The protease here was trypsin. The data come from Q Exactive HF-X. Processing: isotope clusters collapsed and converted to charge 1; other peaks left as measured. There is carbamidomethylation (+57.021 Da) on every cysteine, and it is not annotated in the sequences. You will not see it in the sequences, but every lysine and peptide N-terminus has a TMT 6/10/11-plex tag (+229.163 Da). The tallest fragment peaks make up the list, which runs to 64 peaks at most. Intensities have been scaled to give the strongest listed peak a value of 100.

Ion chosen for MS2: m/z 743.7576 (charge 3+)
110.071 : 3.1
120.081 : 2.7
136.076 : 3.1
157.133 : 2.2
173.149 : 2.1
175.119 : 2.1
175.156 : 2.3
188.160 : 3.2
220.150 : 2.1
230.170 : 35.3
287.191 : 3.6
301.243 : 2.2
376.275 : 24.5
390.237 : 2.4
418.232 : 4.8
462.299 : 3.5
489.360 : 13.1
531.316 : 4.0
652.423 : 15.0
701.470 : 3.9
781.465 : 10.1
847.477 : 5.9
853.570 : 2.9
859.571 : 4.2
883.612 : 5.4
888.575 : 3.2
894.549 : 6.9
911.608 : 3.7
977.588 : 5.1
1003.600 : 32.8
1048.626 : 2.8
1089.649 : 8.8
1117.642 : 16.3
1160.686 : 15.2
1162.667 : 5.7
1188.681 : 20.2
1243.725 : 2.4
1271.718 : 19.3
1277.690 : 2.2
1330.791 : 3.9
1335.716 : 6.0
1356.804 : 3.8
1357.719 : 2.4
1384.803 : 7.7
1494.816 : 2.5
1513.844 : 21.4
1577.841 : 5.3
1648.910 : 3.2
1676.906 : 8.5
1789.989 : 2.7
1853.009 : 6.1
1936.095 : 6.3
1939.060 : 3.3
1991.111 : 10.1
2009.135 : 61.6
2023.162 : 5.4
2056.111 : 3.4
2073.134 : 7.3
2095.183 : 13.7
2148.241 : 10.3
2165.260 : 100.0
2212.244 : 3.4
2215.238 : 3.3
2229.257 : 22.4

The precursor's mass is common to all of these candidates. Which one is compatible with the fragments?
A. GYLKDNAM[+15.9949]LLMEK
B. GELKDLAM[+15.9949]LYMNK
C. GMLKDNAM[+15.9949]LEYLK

Best fit: C
b and y ions matched: 2 for A, 2 for B and 14 for C.

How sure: 0.99
Peak annotations: 230.17 (tag ion), 1003.60 (b5), 376.28 (y1), 2229.26 (precursor), 1513.84 (b10-CH4SO), 1188.68 (b7), 1271.72 (b8-CH4SO), 1117.64 (b6), 1160.69 (a7), 652.42 (y3), 489.36 (y2), 781.47 (y4), 1089.65 (a6), 1676.91 (b11-CH4SO), 1384.80 (b9-CH4SO), 894.55 (y5), 1335.72 (b8), 1162.67 (y8-CH4SO), 1577.84 (b10), 977.59 (y6-CH4SO), 418.23 (b2), 531.32 (b3), 287.19 (b1), 888.58 (b4), 136.08 (immonium Y), 1048.63 (y7-CH4SO), 1789.99 (b12-CH4SO), 390.24 (a2), 1277.69 (y9-CH4SO)